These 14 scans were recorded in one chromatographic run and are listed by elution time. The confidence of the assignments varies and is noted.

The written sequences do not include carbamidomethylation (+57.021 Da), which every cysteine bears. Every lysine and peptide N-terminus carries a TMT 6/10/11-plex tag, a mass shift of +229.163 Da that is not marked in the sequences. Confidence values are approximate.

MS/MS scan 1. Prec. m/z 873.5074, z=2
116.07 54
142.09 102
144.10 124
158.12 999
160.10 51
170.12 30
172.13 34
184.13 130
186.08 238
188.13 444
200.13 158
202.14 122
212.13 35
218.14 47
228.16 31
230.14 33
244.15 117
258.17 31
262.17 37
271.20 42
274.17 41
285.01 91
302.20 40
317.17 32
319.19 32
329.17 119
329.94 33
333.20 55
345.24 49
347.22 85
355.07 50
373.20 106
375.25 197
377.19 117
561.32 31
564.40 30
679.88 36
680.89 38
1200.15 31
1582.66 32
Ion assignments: no ion series assigned
First choice: no reliable match

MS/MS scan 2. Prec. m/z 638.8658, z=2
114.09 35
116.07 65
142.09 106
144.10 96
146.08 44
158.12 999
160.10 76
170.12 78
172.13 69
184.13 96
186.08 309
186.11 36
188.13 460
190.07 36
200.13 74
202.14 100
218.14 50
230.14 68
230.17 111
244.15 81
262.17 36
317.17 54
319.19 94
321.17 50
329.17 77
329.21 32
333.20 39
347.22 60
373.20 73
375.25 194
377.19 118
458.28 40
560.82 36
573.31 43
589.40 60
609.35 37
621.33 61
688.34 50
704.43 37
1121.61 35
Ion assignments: y3+ +KGR (589.40) | y4+ +D (704.43) | b2+ +ID (458.28) | b3+ +D (573.31) | b4+ +D (688.34) | intact tag (230.17)
First choice: IDDDKGR (90%)
Formula: C48[13C]8H95N13[15N]2O18; Matched intensity: 8%; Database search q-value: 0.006; Organism: Mus musculus

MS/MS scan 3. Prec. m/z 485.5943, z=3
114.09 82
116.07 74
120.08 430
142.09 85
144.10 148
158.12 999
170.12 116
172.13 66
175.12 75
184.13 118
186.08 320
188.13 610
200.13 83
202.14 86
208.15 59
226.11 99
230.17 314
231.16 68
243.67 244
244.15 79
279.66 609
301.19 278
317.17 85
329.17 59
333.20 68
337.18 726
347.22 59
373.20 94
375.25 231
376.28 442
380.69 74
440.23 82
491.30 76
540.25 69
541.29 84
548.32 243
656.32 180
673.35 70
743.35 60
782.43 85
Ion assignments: y1+ +K (376.28) | y2+ +D (491.30) | y3+ +G (548.32) | y5+ +SF (782.43) | b3++ +RGD (279.66) | b4+ +D (673.35) | b4++ (337.18) | b5++ +S (380.69) | b8++ +FGD (540.25) | b3-NH3+ (541.29) | b4-NH3+ (656.32) | b5-NH3+ (743.35) | imm F (120.08) | intact tag (230.17)
First choice: RGDDSFGDK (99%)
Formula: C56[13C]8H101N15[15N]2O21; Matched intensity: 44%; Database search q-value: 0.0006; Organism: Mus musculus

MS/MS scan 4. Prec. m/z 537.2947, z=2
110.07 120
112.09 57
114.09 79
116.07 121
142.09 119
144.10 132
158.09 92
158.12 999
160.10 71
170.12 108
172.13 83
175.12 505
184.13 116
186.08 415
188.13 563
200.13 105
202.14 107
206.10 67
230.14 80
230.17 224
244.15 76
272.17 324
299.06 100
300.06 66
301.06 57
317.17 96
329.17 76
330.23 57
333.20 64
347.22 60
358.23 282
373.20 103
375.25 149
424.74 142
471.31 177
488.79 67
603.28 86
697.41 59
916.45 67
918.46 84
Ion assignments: y1+ +R (175.12) | y5+ (603.28) | b1+ +Q (358.23) | b2+ +L (471.31) | b4+ +PE (697.41) | y1-NH3+ (158.09) | a1+ (330.23) | imm R-NH3 (112.09) | intact tag (230.17)
First choice: QLPESDR (95%)
Formula: C42[13C]4H77N12[15N]O16; Matched intensity: 24%; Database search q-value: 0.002; Organism: Mus musculus

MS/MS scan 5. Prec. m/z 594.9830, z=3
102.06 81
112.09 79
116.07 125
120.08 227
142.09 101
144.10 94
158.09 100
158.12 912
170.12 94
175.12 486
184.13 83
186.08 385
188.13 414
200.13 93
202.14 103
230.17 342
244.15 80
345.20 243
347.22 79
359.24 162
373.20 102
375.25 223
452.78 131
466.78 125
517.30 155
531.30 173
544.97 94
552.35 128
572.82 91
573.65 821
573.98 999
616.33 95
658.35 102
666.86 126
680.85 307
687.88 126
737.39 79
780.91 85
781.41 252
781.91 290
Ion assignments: y1+ +R (175.12) | y3+ +LA (359.24) | b1+ +D (345.20) | b4++ +TKE (466.78) | b5++ +E (531.30) | y1-NH3+ (158.09) | y6-CH4SO+ (658.35) | prec-CH4SO+++ (573.65) | imm E (102.06) | imm R-NH3 (112.09) | intact tag (230.17) | prec-CH4SO+++ iso1 (573.98)
First choice: DTKEEM(ox)SELAR (90%)
Formula: C68[13C]8H129N17[15N]2O27S; Matched intensity: 42%; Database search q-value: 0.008; Organism: Mus musculus

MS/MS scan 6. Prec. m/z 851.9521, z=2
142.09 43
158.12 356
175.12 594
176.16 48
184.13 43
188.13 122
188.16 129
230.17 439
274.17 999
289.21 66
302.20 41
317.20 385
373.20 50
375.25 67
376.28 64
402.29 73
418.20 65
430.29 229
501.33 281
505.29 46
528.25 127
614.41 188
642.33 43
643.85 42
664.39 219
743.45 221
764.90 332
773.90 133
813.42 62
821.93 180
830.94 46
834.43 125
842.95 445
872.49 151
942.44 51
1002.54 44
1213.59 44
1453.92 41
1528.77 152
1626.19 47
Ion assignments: y1+ +R (175.12) | y3+ +QD (418.20) | b1+ +S (317.20) | b2+ +L (430.29) | b3+ +A (501.33) | b4+ +L (614.41) | b5+ +E (743.45) | b6+ +E (872.49) | b11+ (1528.77) | b11++ (764.90) | y7-H2O+ (942.44) | a1+ (289.21) | a2+ (402.29) | prec-H2O++ (842.95) | internal QRQD (528.25) | intact tag (230.17)
First choice: SLALEEEQRQDR (99%)
Formula: C67[13C]4H120N21[15N]O26; Matched intensity: 56%; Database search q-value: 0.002; Organism: Mus musculus

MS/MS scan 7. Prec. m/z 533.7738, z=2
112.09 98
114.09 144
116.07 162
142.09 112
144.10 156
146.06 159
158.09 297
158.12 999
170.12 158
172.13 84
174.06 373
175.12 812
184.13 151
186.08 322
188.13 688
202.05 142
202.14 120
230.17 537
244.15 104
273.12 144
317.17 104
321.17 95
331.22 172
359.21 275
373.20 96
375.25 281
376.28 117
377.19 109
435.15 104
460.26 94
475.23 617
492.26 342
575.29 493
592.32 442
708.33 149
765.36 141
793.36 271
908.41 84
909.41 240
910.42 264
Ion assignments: no ion series assigned
First choice: unknown

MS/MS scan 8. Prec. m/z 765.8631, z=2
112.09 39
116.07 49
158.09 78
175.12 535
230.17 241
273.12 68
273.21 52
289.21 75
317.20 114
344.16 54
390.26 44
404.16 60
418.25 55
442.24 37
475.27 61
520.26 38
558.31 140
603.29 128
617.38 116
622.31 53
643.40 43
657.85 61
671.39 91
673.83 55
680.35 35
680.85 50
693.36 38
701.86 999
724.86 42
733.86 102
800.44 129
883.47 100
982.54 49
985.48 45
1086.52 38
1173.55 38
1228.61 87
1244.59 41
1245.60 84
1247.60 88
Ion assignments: y1+ +R (175.12) | y4+ +VMD (520.26) | b1+ +S (317.20) | b2+ +T (418.25) | b3+ +G (475.27) | b4+ +M(ox) (622.31) | y1-NH3+ (158.09) | y2-NH3+ (273.12) | y3-NH3+ (404.16) | y5-CH4SO+ (603.29) | b4-CH4SO+ (558.31) | b5-CH4SO+ (671.39) | b6-CH4SO+ (800.44) | a1+ (289.21) | a2+ (390.26) | prec-CH4SO++ (733.86) | imm R-NH3 (112.09) | intact tag (230.17)
First choice: STGM(ox)IEM(ox)VMDR (99%)
Formula: C58[13C]4H108N15[15N]O22S3; Matched intensity: 48%; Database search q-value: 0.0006; Organism: Mus musculus

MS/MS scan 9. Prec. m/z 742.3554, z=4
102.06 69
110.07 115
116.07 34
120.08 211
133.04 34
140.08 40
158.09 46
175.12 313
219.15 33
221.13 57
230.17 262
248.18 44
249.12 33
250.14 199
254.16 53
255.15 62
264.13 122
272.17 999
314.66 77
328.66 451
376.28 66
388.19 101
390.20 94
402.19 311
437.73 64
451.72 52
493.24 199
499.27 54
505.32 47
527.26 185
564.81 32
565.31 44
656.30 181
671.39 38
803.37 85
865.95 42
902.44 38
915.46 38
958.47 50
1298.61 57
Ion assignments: y1+ +R (175.12) | y2+ +P (272.17) | b1+ +C (390.20) | b2+ +H (527.26) | b2++ (264.13) | b3+ +E (656.30) | b3++ (328.66) | b4+ +F (803.37) | b4++ (402.19) | b5+ +V (902.44) | b5++ (451.72) | y1-NH3+ (158.09) | y2-H2O+ (254.16) | y2-NH3+ (255.15) | b6-H2O++ (493.24) | a2+ (499.27) | internal TF-CO (221.13) | internal TF (249.12) | imm E (102.06) | imm H (110.07) | imm F (120.08) | imm C(cam) (133.04) | intact tag (230.17)
First choice: CHEFVTFSCPGADKGPDTDDPR (90%)
Formula: C121[13C]8H194N32[15N]2O42S2; Matched intensity: 80%; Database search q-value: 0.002; Organism: Mus musculus

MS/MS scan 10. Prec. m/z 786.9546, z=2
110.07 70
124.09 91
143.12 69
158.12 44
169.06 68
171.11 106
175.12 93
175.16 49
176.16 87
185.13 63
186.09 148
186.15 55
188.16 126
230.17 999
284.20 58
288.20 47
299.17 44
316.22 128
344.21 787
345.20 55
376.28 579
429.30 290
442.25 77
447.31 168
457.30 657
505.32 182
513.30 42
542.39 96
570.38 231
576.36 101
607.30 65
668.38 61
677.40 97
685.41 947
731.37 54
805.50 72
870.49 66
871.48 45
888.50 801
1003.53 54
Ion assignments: y1+ +K (376.28) | y2+ +E (505.32) | y3+ +A (576.36) | y4+ +T (677.40) | y6+ +PN (888.50) | y7+ +D (1003.53) | b1+ +N (344.21) | b2+ +L (457.30) | b3+ +I (570.38) | b4+ +D (685.41) | y6-H2O+ (870.49) | y6-NH3+ (871.48) | b4-NH3+ (668.38) | a1+ (316.22) | a2+ (429.30) | a3+ (542.39) | intact tag (230.17)
First choice: NLIDPNTAEK (99%)
Formula: C63[13C]8H119N15[15N]2O22; Matched intensity: 78%; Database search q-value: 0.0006; Organism: Mus musculus

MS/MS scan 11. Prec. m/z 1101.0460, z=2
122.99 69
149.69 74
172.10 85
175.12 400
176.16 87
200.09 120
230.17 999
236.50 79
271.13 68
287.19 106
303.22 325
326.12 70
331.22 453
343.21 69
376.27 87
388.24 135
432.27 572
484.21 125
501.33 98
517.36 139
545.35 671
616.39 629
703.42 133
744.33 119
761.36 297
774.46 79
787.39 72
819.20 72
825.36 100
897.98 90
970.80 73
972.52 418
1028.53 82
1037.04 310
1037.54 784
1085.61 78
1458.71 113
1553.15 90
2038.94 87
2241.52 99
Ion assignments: y1+ +R (175.12) | y6+ (825.36) | b1+ +T (331.22) | b2+ +T (432.27) | b3+ +L (545.35) | b4+ +A (616.39) | b5+ +S (703.42) | b6+ +A (774.46) | y6-CH4SO+ (761.36) | b8-CH4SO+ (972.52) | b9-CH4SO+ (1085.61) | a1+ (303.22) | a3+ (517.36) | intact tag (230.17)
First choice: TTLASAM(ox)DIQVPYNM(ox)ER (99%)
Formula: C90[13C]4H154N23[15N]O32S2; Matched intensity: 62%; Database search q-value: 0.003; Organism: Mus musculus

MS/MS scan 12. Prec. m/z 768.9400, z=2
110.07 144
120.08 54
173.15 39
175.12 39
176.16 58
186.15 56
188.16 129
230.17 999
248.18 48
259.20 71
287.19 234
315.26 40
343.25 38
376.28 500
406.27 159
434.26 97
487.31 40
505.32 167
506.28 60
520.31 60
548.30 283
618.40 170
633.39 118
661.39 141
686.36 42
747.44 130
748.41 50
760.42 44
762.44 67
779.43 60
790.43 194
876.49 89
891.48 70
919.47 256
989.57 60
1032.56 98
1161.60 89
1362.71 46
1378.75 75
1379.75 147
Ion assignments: y1+ +K (376.28) | y2+ +E (505.32) | y3+ +L (618.40) | y4+ +E (747.44) | y5+ +E (876.49) | y6+ +L (989.57) | b1+ +G (287.19) | b2+ +F (434.26) | b3+ +N (548.30) | b4+ +L (661.39) | b5+ +E (790.43) | b6+ +E (919.47) | b7+ +L (1032.56) | b8+ +E (1161.60) | y2-H2O+ (487.31) | a1+ (259.20) | a2+ (406.27) | a3+ (520.31) | a4+ (633.39) | a6+ (891.48) | prec-NH3++ (760.42) | imm F (120.08) | intact tag (230.17)
First choice: GFNLEELEK (99%)
Formula: C64[13C]8H115N13[15N]2O21; Matched intensity: 78%; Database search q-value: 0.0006; Organism: Mus musculus

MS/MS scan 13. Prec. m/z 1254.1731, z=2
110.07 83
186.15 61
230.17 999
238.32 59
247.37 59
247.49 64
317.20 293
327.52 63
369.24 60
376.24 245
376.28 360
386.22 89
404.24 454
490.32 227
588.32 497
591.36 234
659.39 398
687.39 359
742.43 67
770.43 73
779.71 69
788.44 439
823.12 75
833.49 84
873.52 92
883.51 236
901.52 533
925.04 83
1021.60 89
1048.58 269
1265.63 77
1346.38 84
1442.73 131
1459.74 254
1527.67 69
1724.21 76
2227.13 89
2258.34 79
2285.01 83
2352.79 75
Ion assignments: y1+ +K (376.28) | y2+ +N (490.32) | y3+ +T (591.36) | y5+ +LE (833.49) | y9+ (1265.63) | y11+ +PP (1459.74) | b1+ +S (317.20) | b2+ +S (404.24) | b4+ +PS (588.32) | b5+ +V (687.39) | b6+ +T (788.44) | b7+ +L (901.52) | b8+ +F (1048.58) | y11-NH3+ (1442.73) | b2-H2O+ (386.22) | b6-H2O+ (770.43) | b7-H2O+ (883.51) | a2+ (376.24) | a5+ (659.39) | a7+ (873.52) | intact tag (230.17)
First choice: SSPSVTLFPPSSEELETNK (99%)
Formula: C105[13C]8H181N23[15N]2O38; Matched intensity: 82%; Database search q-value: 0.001

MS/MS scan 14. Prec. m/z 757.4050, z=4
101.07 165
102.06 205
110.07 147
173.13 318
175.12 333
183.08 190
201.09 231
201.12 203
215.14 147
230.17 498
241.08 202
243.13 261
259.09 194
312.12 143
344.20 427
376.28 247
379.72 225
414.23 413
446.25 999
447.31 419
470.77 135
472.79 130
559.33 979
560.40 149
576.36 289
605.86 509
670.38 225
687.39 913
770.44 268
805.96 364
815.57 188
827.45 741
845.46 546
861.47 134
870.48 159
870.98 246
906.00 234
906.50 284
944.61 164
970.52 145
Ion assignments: y1+ +R (175.12) | y5+ (815.57) | y6+ +E (944.61) | y8++ +HE (605.86) | y9++ +E (670.38) | y11++ +SL (770.44) | y12++ +A (805.96) | y13++ +E (870.48) | y14++ +A (906.00) | y15++ +E (970.52) | b2+ +SE (446.25) | b3+ +L (559.33) | b4+ +Q (687.39) | b6+ +AS (845.46) | y13-H2O++ (861.47) | b6-H2O+ (827.45) | internal SL-CO (173.13) | internal EA-H2O (183.08) | internal EA (201.09) | internal SL (201.12) | internal EL-CO (215.14) | internal EE-H2O (241.08) | internal EL (243.13) | internal EE (259.09) | imm Q (101.07) | imm E (102.06) | imm H (110.07) | intact tag (230.17) | y13++ iso1 (870.98) | y14++ iso1 (906.50)
First choice: SELQASLEEAEASLEHEEGKILR (99%)
Formula: C124[13C]8H218N32[15N]2O46; Matched intensity: 80%; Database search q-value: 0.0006; Organism: Mus musculus

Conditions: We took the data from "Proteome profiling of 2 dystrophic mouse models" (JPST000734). In terms of species, the sample is from Mus musculus. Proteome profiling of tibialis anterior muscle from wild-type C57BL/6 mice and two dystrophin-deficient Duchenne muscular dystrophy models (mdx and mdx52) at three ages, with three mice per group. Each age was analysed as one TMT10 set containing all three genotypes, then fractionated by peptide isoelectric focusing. Conditions of this sample: strain: C57BL/6 background; material: tibialis anterior muscle; health: mixed: healthy and Duchenne muscular dystrophy models; time: 80 weeks of age; multiplexed genotypes: wild type, mdx, mdx52 (3 mice each); fraction: IEF fraction 40. The sample was digested using trypsin. MS/MS on Q Exactive, fragmentation by HCD.